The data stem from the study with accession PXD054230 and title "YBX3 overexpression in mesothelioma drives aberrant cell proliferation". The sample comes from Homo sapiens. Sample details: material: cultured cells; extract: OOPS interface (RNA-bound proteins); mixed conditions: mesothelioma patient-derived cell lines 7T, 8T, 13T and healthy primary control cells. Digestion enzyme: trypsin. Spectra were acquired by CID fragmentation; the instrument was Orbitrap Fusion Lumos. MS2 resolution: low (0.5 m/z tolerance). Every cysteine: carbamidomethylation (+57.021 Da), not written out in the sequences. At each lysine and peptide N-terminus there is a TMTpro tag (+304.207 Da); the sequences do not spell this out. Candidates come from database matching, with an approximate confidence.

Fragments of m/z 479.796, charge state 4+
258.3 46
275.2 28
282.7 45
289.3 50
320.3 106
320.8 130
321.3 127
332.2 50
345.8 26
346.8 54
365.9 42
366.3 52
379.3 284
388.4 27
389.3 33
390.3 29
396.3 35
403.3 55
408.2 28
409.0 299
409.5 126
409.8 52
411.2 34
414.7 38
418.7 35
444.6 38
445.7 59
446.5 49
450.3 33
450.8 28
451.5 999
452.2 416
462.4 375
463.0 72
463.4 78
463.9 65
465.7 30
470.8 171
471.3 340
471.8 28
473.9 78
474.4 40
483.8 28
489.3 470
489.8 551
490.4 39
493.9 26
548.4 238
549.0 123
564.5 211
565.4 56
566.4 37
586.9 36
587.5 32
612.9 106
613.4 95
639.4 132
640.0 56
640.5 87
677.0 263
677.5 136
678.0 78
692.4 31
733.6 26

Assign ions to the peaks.
451.5: y1+; 548.4: b4++; 564.5: y2+; 565.4: y2+ 13C; 612.9: b5++; 677.0: b6++

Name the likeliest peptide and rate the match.
TQEKEQIK
Confidence: 95%

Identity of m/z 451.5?
For m/z 451.5, the assignment is y1+: the last residue (K), charge 1+.

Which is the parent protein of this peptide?
Keratin, type II cytoskeletal 8 (KRT8, P05787), residues 89 to 96.

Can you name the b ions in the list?
b4, b5 and b6.

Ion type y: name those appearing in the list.
y1 and y2.